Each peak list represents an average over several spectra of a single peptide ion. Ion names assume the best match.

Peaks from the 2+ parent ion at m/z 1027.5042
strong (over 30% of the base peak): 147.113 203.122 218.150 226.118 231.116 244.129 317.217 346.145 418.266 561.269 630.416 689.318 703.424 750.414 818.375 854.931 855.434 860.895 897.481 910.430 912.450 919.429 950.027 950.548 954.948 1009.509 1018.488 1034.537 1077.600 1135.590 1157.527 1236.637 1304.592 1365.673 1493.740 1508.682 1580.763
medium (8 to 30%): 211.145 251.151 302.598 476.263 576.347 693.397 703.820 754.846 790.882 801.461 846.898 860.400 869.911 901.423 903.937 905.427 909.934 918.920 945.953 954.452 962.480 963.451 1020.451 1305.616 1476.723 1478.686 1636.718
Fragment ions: y1 147.113 | y2 218.150 | y3 317.217 | y4 418.266 | y6 693.397 | y7 750.414 | y8 897.481 | y9 1034.537 | y10 1135.590 | y11 1236.637 | y12 1365.673 | y13 1493.740 | y14 1580.763 | y14^2 790.882 | y15^2 854.931 | y16^2 912.450 | b2 231.116 | b3 346.145 | b5 561.269 | b6 689.318 | b7 818.375 | b8 919.429 | b9 1020.451 | b10 1157.527 | b11 1304.592 | b13 1508.682 | b13^2 754.846 | b14 1636.718 | b16^2 918.920 | b17^2 954.452 | y13-NH3 1476.723 | y16-NH3^2 903.937 | b15-H2O^2 860.400 | b15-NH3^2 860.895 | b16-H2O^2 909.934 | b16-NH3^2 910.430 | b17-NH3^2 945.953 | a2 203.122 | parent-H2O^2 1018.488 | int. DK 244.129 | y15^2 isotope 855.434 | b17^2 isotope 954.948 | b11 isotope 1305.616
Best candidate: MVDKSQETTHFGFQTVAK [0.99]
Formula: C90H140N24O29S
Theoretical neutral mass: 2052.9939 Da
Share of listed intensity explained: 74%
Protein's organism: Escherichia coli

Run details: Taxonomy: Escherichia coli. Ions fragmented via HCD.